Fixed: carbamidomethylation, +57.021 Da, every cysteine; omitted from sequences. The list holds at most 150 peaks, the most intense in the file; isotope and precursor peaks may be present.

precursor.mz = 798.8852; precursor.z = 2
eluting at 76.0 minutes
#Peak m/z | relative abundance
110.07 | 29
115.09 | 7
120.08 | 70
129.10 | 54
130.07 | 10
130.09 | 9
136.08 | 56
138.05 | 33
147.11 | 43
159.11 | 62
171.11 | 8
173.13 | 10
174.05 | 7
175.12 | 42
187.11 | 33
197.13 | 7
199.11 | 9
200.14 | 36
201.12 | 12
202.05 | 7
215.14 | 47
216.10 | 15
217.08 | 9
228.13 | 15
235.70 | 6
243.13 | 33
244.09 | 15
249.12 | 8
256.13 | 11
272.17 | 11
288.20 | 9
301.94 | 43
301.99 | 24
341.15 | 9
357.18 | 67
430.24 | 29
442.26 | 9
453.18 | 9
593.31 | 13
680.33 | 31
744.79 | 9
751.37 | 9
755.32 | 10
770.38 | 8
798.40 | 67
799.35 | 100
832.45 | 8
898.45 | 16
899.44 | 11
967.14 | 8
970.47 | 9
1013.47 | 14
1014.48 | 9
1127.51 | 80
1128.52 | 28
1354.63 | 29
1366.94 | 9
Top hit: IENINDQYW(diox)TLR, strong
Mods: dioxidation on W9
Monoisotopic mass: 1595.7580 Da
Bond coverage: 8 of 11
Precursor neutral mass: 1595.756 Da
Identified fragments: immonium Y (136.08), y1 (175.12), a2 (215.14), b2 (243.13), y2 (288.20), b3 (357.18), y5 (770.38), y6 (898.45), y7 (1013.47), y8 (1127.51), y8+i (1128.52), y10 (1354.63)

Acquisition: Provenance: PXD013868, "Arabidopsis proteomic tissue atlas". The sample originates from Arabidopsis thaliana. Atlas of the proteome and phosphoproteome of 30 tissues of Arabidopsis thaliana Col-0, with protein complex profiling by size-exclusion chromatography in leaf, flower and root, and a seed protein chase experiment with cycloheximide or MG132 over 8 to 24 h. Each sample was deeply fractionated offline, so runs are fractions of samples. Experimental condition: strain: Columbia-0; genotype: wild type. Enzymatic digestion was performed using trypsin. Instrument = Q Exactive HF; fragmentation = HCD.